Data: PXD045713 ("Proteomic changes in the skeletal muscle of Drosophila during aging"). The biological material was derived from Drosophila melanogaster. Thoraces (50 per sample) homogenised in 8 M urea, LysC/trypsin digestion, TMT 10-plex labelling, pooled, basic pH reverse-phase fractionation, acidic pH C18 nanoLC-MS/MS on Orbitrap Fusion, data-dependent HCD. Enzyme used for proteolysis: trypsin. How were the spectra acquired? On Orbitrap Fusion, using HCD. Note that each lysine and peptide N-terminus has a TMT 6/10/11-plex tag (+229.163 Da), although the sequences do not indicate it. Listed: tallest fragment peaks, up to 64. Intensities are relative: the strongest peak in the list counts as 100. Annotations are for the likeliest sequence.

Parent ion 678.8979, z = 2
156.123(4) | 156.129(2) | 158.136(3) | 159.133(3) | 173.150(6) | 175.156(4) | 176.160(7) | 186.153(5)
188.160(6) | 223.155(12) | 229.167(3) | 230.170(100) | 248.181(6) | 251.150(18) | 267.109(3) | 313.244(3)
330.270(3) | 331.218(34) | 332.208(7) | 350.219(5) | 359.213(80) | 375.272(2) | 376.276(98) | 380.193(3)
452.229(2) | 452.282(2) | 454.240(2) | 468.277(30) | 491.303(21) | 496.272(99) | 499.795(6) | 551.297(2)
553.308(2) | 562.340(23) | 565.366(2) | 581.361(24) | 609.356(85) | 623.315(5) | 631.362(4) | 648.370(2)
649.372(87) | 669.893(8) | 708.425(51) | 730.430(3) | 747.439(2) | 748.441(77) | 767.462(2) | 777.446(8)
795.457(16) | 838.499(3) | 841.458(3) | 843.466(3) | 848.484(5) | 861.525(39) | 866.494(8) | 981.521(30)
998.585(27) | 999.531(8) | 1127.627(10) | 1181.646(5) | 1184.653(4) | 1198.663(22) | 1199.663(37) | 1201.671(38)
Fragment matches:
cleaved tag 230.170
b2 496.272
y1 376.276
y4 649.372
b3 609.356
b1 359.213
y5 748.441
b4 708.425
y6 861.525
a1 331.218
b7 981.521
a2 468.277
y7 998.585
a3 581.361
y3 562.340
y2 491.303
internal HL 251.150
b5 795.457
internal HL-CO 223.155
b5-H2O 777.446
parent-H2O++ 669.893
b6 866.494
y7++ 499.795
b6-H2O 848.484
internal HLV 350.219
y4-H2O 631.362
y5-H2O 730.430
a6 838.499
a5 767.462
Peptide call: EHLVSADK, high
Formula: C54[13C]8H103N13[15N]2O18
Monoisotopic mass: 1355.7815 Da
Mass error: -0.2 ppm
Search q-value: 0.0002
Protein: Laminin subunit gamma-1 (LanB2, P15215)
Position in protein: 1134-1141